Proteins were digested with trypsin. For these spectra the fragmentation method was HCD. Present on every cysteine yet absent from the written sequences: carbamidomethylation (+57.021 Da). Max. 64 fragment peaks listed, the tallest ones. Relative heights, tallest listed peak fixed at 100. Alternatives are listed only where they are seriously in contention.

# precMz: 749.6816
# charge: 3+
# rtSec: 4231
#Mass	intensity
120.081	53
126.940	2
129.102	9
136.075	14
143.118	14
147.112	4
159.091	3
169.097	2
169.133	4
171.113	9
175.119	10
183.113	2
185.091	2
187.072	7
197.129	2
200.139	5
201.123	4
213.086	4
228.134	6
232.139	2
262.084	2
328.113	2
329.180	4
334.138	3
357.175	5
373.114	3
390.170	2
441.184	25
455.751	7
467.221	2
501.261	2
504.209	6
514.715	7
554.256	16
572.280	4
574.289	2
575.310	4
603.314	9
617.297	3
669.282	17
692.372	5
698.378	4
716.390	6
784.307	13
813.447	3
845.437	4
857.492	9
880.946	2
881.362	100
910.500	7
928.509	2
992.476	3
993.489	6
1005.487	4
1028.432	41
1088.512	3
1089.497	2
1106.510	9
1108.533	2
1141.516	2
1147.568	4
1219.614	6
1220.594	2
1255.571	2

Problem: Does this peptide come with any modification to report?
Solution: Yes. Modification list: oxidation on M9.

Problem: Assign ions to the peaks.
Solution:
175.119 → y1
467.221 → y3
554.256 → y4
669.282 → y5
784.307 → y6
881.362 → y7
441.184 → y7++
1028.432 → y8
514.715 → y8++
1141.516 → y9
1255.571 → y10
171.113 → b2
228.134 → b3
357.175 → b4
603.314 → b6
716.390 → b7
845.437 → b8
992.476 → b9
1106.510 → b10
1219.614 → b11
698.378 → b7-H2O
1088.512 → b10-H2O
1089.497 → b10-NH3
143.118 → a2
200.139 → a3
329.180 → a4
185.091 → PD-CO internal
187.072 → GE internal
213.086 → PD internal
262.084 → M(ox)N internal
328.113 → PDD internal
334.138 → GEF internal
390.170 → LEM(ox) internal
504.209 → LEM(ox)N internal
120.081 → immonium F
136.075 → immonium Y

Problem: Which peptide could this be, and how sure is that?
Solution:
1. GLGEFVLEM(ox)NIFPDDSYER (high, 99%)

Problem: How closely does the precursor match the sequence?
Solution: The theoretical value, m/z 749.6807, yields a relative error of +1.3 ppm.

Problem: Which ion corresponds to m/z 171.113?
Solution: Ion: b2. m/z: 171.113. Corresponds to the first 2 residues (GL), charge 1+.